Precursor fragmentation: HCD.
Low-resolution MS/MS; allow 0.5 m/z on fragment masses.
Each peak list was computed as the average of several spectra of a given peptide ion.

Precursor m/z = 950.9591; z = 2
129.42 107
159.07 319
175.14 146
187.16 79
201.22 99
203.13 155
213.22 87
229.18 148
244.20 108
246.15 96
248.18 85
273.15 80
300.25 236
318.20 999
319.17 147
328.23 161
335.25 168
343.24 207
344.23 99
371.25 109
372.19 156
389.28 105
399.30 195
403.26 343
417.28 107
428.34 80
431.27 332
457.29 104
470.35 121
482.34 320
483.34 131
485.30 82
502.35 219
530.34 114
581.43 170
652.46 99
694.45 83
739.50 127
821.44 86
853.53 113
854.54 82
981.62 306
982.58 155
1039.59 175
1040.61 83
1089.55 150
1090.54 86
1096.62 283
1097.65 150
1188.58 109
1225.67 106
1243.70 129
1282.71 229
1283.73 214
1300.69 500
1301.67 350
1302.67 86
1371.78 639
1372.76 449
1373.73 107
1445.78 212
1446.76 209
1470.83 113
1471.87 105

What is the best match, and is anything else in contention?
  MADLVAGFDGANSAVFSTK [99%]

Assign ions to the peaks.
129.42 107 none
159.07 319 none
175.14 146 a2
187.16 79 none
201.22 99 none
203.13 155 b2
213.22 87 none
229.18 148 none
244.20 108 none
246.15 96 none
248.18 85 y2
273.15 80 none
300.25 236 b3-H2O
318.20 999 b3
319.17 147 none
328.23 161 none
335.25 168 y3
343.24 207 none
344.23 99 none
371.25 109 none
372.19 156 none
389.28 105 none
399.30 195 none
403.26 343 a4
417.28 107 none
428.34 80 none
431.27 332 b4
457.29 104 none
470.35 121 none
482.34 320 y4
483.34 131 y4 13C
485.30 82 none
502.35 219 a5
530.34 114 b5
581.43 170 y5
652.46 99 y6
694.45 83 none
739.50 127 y7
821.44 86 none
853.53 113 y8
854.54 82 none
981.62 306 y10
982.58 155 y10 13C
1039.59 175 none
1040.61 83 none
1089.55 150 none
1090.54 86 none
1096.62 283 y11
1097.65 150 y11 13C
1188.58 109 none
1225.67 106 y12-H2O
1243.70 129 y12
1282.71 229 y13-H2O
1283.73 214 y13-H2O 13C
1300.69 500 y13
1301.67 350 y13 13C
1302.67 86 none
1371.78 639 y14
1372.76 449 y14 13C
1373.73 107 none
1445.78 212 none
1446.76 209 none
1470.83 113 y15
1471.87 105 y15 13C

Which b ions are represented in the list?
b2, b3, b4 and b5.